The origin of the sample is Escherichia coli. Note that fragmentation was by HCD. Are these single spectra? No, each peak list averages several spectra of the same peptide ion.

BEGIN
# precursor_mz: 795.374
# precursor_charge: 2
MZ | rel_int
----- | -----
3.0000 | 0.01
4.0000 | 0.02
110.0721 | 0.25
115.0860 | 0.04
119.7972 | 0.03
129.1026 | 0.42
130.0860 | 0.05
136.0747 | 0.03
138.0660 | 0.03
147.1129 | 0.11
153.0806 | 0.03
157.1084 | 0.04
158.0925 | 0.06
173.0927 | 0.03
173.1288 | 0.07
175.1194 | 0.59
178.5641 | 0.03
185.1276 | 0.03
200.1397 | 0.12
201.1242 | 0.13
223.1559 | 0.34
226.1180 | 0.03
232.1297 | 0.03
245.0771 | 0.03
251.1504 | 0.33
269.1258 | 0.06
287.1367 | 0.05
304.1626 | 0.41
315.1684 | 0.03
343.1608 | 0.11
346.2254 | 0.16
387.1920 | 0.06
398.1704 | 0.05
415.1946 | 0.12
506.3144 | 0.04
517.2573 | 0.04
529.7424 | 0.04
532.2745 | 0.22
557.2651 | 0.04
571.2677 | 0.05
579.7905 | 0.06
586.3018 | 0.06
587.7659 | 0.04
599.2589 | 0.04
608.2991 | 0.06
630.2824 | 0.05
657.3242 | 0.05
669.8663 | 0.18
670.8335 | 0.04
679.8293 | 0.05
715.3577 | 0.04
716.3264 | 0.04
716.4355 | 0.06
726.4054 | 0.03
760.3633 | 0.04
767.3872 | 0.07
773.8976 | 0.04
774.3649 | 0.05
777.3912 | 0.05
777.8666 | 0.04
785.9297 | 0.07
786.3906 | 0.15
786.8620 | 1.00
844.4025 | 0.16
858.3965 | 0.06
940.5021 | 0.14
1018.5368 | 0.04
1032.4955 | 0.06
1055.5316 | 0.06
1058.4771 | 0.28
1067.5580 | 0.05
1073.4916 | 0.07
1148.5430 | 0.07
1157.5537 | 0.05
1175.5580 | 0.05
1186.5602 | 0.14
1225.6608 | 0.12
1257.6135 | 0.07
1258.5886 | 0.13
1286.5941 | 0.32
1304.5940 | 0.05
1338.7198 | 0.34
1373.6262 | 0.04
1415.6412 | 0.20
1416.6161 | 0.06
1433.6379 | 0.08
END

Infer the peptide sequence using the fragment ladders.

The precursor at m/z 795.374, charge 2+, has a neutral mass of 1588.733 Da.

With water plus a proton (19.018) as the starting point, the y ladder from the C-terminus reads:
y1 175.1194: +156.1016 = R
y2 304.1626: +129.0432 = E
y4 532.2745: +228.1119 = possibly D + L/I, or E + V, or M + P
y? 1032.4955: +500.2210 = an unresolved gap
y? 1175.5580: +143.0625 = E(+14.02)
y? 1304.5940: +129.0360 = E
y? 1433.6379: +129.0439 = E
Gap from the last y ion to MH+: 156.10 = R

b ladder, starting at 1.007 for a proton, read from the N-terminus:
b? 415.1946: +414.1873 = an unresolved gap
b? 716.3264: +301.1318 = an unresolved gap
b? 858.3965: +142.0701 = maybe A + A
b? 1058.4771: +200.0806 = possibly A + E, or C + P
b? 1157.5537: +99.0766 = V
b? 1286.5941: +129.0404 = E
b? 1415.6412: +129.0471 = E
Delta mass, final b ion to full peptide (MH+ minus water): 156.09 = R

Joining the ladders at b 716.3264 and y 1032.4955: 158.07 = possibly A + S, or G + T

From these steps alone: REEE[+14.0157][158.07][142.0701][200.0806]VEER.

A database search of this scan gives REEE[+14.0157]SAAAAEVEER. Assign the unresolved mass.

The gap of 158.07 is SA, calculated 158.069.
The gap of 142.0701 is AA, calculated 142.074.
The gap of 200.0806 is AE, calculated 200.080.
Whole peptide: calculated 1588.733 Da, measured 1588.733.

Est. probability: 98%
Fragment annotation: 786.86 -> prec-NH3++, 175.12 -> y1, 304.16 -> y2, 1286.59 -> b12, 1058.48 -> b10, 532.27 -> y4, 1415.64 -> b13, 1258.59 -> a12, 415.19 -> b3, 343.16 -> internal AAAE, 1433.64 -> y13, 1416.62 -> y13-NH3, 858.40 -> b8, 158.09 -> y1-NH3, 1032.50 -> y10, 269.13 -> b2-NH3, 1157.55 -> b11, 1175.56 -> y11, 1304.59 -> y12, 287.14 -> y2-NH3, 398.17 -> b3-NH3, 716.33 -> b6, 529.74 -> b10++, 157.11 -> y1-H2O